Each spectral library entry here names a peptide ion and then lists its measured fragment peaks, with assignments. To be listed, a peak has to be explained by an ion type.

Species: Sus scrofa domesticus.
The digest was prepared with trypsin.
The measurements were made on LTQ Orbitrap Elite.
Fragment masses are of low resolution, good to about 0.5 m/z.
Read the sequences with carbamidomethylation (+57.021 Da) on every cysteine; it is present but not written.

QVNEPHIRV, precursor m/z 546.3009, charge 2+
274.21 | 2% = y2
471.22 | 1% = b4
537.57 | 100% = p-H2O²⁺
621.40 | 6% = y5
622.40 | 3% = y5 iso1
864.47 | 4% = y7
865.61 | 2% = y7 iso1
Reliability: 98%